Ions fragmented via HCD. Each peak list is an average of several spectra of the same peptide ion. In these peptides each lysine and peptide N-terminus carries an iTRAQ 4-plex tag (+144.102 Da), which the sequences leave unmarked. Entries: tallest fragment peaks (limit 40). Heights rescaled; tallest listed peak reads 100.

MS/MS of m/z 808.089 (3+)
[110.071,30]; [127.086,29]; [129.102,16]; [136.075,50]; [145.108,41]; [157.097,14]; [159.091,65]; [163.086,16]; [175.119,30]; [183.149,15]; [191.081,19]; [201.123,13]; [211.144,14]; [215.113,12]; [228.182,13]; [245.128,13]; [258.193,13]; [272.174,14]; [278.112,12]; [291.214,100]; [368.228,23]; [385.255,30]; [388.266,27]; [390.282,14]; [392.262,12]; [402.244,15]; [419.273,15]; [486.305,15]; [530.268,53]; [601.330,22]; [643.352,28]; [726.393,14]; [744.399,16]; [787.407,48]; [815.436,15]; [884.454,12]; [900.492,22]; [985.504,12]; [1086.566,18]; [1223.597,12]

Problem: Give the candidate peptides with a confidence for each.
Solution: VGNDITASTYGIWIWSEPIR (confidence 99%)

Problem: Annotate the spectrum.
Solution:
  136.075 Imm-Y
  145.108 intact tag
  159.091 Imm-W
  175.119 y1
  183.149 internal PI-CO
  211.144 internal PI
  368.228 y3-NH3
  385.255 y3
  530.268 b4
  601.330 y5
  643.352 b5
  726.393 b6-H2O
  744.399 b6
  787.407 y6
  815.436 b7
  884.454 b8-H2O
  900.492 y7
  985.504 b9-H2O
  1086.566 y8
  1223.597 b11

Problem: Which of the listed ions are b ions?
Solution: b4, b5, b6, b7 and b11.